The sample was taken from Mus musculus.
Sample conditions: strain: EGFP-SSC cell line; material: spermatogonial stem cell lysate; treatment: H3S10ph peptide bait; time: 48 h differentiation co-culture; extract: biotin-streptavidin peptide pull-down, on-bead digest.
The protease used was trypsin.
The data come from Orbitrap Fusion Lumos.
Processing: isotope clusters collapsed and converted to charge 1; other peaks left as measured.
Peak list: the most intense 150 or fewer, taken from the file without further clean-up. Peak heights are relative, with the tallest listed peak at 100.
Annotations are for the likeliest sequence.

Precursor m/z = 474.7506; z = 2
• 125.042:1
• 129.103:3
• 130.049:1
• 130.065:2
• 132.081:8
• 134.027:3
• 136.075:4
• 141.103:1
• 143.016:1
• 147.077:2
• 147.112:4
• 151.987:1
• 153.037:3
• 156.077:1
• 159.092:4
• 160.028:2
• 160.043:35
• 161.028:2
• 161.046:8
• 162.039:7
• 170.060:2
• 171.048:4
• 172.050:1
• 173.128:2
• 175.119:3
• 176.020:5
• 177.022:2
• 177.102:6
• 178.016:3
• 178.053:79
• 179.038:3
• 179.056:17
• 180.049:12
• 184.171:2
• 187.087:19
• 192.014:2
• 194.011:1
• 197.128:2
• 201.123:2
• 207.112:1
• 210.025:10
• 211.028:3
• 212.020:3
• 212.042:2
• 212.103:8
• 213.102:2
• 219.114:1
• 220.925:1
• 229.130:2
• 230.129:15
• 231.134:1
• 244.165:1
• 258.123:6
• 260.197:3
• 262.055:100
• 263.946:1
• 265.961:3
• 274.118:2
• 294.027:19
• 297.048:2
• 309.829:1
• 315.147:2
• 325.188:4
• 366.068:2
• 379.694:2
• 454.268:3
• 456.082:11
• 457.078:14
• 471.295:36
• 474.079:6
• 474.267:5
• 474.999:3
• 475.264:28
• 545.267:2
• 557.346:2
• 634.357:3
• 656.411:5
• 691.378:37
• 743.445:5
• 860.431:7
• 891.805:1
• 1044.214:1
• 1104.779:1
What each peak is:
147.112,y1
260.197,y2
471.295,y4
634.357,y5
691.378,y6
258.123,b2
315.147,b3
129.103,y1-H2O
454.268,y4-NH3
860.431,y7-NH3
230.129,a2
325.188,int(PNL)
136.075,immonium Y
159.092,immonium W
231.134,a2 M+1
Leading candidate: AWGYPNLK
Reliability: confident
PTMs: none; Formula: C46H65N11O11; Monoisotopic mass: 947.4865 Da; Explained intensity: 21%; Bonds covered: 5 of 7; Source protein: Large ribosomal subunit protein uL30 (Rpl7, P14148); Residues: 163-170; Specificity: one end was not made by the enzyme